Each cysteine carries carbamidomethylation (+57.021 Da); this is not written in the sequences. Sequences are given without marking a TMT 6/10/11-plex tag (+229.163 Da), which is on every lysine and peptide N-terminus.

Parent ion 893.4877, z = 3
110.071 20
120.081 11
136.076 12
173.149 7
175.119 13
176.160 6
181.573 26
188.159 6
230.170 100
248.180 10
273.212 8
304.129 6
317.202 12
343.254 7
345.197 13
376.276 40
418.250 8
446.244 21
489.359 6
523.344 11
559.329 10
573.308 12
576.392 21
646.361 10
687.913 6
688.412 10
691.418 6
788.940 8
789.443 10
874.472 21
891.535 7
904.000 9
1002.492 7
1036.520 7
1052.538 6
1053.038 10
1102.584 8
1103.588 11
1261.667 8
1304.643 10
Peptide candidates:
1. SELSLDLDSDVVRETVDSLK [0.99]
Mods: only the fixed ones | Molecular formula: C109[13C]8H198N26[15N]2O42 | Matched intensity: 58% | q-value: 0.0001 | Precursor neutral mass: 2677.441 Da | Residues whose order the peaks leave open: L5-D6, L7-D8, S9-D10, V11-E14, T15-V16
Matched peaks: 230.17: whole tag, 317.20: b1, 376.28: y1, 418.25: a2, 446.24: b2, 489.36: y2, 559.33: b3, 576.39: y3, 646.36: b4, 687.91: y10(2+), 691.42: y4, 788.94: y12(2+), 789.44: y12(2+)+i, 874.47: b6, 891.54: y6, 1102.58: b8, 1103.59: b8+i, 1304.64: b10

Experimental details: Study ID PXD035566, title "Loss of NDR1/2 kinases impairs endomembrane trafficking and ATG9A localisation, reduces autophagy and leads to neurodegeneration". The origin of the sample is Mus musculus. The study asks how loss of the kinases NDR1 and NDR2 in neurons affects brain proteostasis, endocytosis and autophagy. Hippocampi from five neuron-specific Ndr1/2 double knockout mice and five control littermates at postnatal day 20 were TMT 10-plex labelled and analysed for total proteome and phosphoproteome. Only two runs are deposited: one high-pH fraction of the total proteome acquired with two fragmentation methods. The proteins underwent trypsin digestion. MS/MS on Orbitrap Eclipse, fragmentation by HCD.